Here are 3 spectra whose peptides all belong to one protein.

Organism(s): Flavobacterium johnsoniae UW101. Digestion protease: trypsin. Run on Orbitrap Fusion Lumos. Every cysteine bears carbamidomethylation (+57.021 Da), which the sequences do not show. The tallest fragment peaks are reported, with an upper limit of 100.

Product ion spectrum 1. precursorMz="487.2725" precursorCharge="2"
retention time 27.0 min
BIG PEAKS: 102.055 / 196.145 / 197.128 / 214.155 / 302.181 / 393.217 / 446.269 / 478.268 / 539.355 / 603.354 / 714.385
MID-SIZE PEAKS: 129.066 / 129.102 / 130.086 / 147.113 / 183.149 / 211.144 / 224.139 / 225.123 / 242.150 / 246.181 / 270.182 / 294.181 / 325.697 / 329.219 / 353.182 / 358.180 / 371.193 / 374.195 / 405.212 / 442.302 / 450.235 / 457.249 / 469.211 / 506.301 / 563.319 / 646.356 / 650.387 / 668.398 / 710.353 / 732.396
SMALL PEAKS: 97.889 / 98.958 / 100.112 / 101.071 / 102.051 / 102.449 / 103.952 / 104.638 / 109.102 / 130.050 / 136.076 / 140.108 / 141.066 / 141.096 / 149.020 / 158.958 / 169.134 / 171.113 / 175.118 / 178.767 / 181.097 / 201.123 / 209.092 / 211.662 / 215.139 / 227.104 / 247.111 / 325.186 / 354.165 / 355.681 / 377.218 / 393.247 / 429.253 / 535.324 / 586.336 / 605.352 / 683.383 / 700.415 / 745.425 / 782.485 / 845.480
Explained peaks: 603.354 y5, 539.355 y5-CH4SO, 478.268 precursor-H2O 2+, 102.055 imm. E, 214.155 a2, 302.181 y5 2+, 393.217 y3, 714.385 y6-H2O, 358.180 internal PLM[Oxidation], 224.139 b2-H2O, 147.113 y1, 353.182 b3-H2O, 246.181 y2, 732.396 y6, 225.123 b2-NH3, 506.301 y4, 563.319 b5-H2O, 668.398 y6-CH4SO, 129.102 y1-H2O, 242.150 b2, 329.219 y3-CH4SO, 710.353 b6-H2O, 130.086 y1-NH3, 457.249 internal PLM[Oxidation]V, 371.193 b3, 183.149 internal PL-CO, 442.302 y4-CH4SO, 270.182 y5-CH4SO 2+, 211.144 internal PL, 450.235 b4-H2O, 845.480 y7, 101.071 a1, 354.165 b3-NH3, 247.111 internal M[Oxidation]V, 227.104 internal EP, 209.092 internal EP-H2O
Matches:
1. QLEPLM[Oxidation]VK | 99%

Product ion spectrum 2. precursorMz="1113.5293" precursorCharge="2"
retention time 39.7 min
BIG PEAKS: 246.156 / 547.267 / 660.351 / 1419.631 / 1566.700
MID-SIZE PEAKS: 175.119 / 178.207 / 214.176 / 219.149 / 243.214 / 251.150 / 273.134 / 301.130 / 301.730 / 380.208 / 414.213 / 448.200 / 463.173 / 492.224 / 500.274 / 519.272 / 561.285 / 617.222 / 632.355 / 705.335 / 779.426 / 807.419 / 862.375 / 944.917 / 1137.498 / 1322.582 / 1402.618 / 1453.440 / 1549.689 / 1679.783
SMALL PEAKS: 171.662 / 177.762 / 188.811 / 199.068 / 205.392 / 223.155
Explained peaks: 1419.631 y13, 1566.700 y14, 246.156 y2, 660.351 b5, 547.267 b4, 862.375 y8, 1679.783 y15, 519.272 a4, 414.213 internal YHL, 632.355 a5, 273.134 internal YH-CO, 807.419 b6, 1402.618 y13-NH3, 301.130 internal YH, 251.150 internal HL, 1137.498 y10, 1322.582 y12, 561.285 internal FYHL, 492.224 y4, 617.222 internal PGSEMD, 448.200 internal FYH, 219.149 a2, 779.426 a6, 175.119 y1, 223.155 internal HL-CO
Matches:
1. VFYHLFPNAFQPGSEMDAR | 99%

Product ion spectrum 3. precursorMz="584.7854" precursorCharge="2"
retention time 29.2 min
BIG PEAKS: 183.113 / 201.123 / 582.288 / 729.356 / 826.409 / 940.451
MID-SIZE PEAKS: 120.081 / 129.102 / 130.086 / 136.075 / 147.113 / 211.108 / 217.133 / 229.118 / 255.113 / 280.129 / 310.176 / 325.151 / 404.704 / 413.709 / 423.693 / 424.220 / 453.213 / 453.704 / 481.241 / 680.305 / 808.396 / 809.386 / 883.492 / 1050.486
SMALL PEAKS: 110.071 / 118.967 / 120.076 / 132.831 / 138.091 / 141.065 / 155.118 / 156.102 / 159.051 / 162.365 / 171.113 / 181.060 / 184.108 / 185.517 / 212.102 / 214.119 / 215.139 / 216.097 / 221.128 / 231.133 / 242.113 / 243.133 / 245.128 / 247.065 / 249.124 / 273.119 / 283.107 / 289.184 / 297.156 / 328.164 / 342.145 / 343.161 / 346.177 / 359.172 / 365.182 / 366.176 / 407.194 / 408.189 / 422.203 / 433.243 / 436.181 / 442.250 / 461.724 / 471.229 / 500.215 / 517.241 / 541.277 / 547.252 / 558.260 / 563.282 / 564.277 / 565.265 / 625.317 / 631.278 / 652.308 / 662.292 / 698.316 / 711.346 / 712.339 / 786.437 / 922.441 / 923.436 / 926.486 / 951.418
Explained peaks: 826.409 y7, 201.123 a2, 582.288 y5, 729.356 y6, 940.451 y8, 481.241 y4, 413.709 y7 2+, 211.108 b2-H2O, 229.118 b2, 325.151 b3-H2O, 217.133 internal PF-CO, 310.176 y2, 129.102 y1-H2O, 147.113 y1, 120.081 imm. F, 809.386 y7-NH3, 680.305 internal PFTGNY, 404.704 y7-H2O 2+, 136.075 imm. Y, 808.396 y7-H2O, 130.086 y1-NH3, 424.220 y3, 273.119 internal TGN, 343.161 b3, 517.241 internal PFTGN, 245.128 internal PF, 221.128 internal FT-CO, 212.102 internal NP, 461.724 y8-H2O 2+, 214.119 internal VN, 923.436 y8-H2O M+1, 249.124 internal FT, 922.441 y8-H2O, 184.108 internal NP-CO, 346.177 internal PFT, 422.203 b4-H2O, 407.194 y3-NH3, 365.182 y6 2+, 359.172 internal NPF, 711.346 y6-H2O, 436.181 internal TGNY, 565.265 y5-NH3, 564.277 y5-H2O, 328.164 internal PFT-H2O
Matches:
1. EVNPFTGNYK | 99%

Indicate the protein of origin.
Peptidase family M1, membrane alanine aminopeptidase (Fjoh_1191, A5FKP8).

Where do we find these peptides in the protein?
VFYHLFPNAFQPGSEMDAR (77-95), QLEPLMVK (323-330), EVNPFTGNYK (423-432).

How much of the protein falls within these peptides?
Sequence coverage is 6% (37 of 640 residues).